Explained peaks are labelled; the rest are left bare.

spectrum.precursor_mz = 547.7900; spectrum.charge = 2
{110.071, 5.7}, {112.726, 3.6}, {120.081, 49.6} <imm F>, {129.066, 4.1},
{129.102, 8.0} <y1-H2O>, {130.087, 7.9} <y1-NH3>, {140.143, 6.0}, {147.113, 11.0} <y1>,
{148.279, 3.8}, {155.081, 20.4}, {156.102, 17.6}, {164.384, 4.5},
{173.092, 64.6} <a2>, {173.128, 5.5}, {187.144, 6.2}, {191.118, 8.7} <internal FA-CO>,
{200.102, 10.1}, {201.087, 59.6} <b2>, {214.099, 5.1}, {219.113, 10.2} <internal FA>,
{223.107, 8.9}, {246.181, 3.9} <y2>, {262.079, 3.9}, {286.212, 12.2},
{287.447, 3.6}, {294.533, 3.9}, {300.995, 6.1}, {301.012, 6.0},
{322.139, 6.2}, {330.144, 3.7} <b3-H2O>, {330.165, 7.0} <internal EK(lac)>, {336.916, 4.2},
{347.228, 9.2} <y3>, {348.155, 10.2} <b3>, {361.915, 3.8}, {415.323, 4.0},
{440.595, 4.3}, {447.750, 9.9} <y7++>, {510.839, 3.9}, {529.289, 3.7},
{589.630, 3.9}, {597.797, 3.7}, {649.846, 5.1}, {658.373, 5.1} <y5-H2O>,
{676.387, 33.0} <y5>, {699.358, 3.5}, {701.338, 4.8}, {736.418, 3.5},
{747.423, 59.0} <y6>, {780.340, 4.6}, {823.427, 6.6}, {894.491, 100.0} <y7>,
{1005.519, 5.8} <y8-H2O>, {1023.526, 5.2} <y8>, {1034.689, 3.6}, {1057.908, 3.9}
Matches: {"AEFAEK(lac)TVK": "strong, 90%"}
Cleavages seen: 7 of 8
Precursor neutral mass: 1093.565 Da
Residues the ladder does not order: E5-K6

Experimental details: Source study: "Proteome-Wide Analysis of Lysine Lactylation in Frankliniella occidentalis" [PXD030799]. The analysed material came from Frankliniella sp. BIOUG14947-G11. Sample details: material: whole insect; extract: anti-lactyllysine immunoaffinity enrichment. Protease used: trypsin. Setup: Q Exactive HF, HCD.